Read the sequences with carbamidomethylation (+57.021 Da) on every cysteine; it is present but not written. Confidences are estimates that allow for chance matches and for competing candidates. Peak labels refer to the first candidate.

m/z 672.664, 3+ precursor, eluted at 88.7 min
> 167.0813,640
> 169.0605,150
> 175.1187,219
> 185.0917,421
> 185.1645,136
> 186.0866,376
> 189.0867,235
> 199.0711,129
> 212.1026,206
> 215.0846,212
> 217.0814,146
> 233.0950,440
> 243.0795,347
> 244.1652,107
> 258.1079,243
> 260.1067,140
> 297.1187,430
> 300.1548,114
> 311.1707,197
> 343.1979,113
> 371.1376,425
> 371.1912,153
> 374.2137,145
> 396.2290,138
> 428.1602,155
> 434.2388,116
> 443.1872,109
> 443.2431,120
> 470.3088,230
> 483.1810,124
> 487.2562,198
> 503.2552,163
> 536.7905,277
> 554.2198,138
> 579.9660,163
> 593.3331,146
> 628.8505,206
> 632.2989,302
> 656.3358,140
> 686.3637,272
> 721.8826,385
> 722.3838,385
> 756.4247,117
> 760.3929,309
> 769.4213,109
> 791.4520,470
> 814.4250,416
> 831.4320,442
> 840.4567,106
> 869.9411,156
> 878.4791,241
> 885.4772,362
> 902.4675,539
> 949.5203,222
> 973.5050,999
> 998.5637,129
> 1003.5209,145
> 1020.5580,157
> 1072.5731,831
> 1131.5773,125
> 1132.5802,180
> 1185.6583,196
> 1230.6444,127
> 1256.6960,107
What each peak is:
175.1187,y1 +R
374.2137,y3 +AQ
503.2552,y4 +E
632.2989,y5 +E
760.3929,y6 +K
831.4320,y7 +A
902.4675,y8 +A
973.5050,y9 +A
487.2562,y9^2
1072.5731,y10 +V
536.7905,y10^2
1185.6583,y11 +I
593.3331,y11^2
1256.6960,y12 +A
628.8505,y12^2
686.3637,y13^2 +D
721.8826,y14^2 +A
814.4250,y16^2 +GQ
869.9411,y17-NH3^2
243.0795,b2-H2O
371.1376,b3-H2O
428.1602,b4-H2O
233.0950,a2
186.0866,int(QG)
258.1079,int(ADA)
260.1067,int(MQ)
300.1548,int(DAI)
371.1912,int(ADAI)
722.3838,y14^2 13C
Best candidate: EMQGQADAIVAAAKEEAQR
Certainty: 0.99
Mods: none
Bonds covered: 14 of 18
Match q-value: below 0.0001
Protein's organism: Ruegeria pomeroyi
Measured neutral mass: 2014.970 Da

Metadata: The study's record names Alteromonas macleodii and Ruegeria pomeroyi DSS-3. Conditions of this sample: strain: DSS-3; material: cells; medium: acetate. Protein cleavage by trypsin. Measurements were performed with Orbitrap Fusion as the instrument.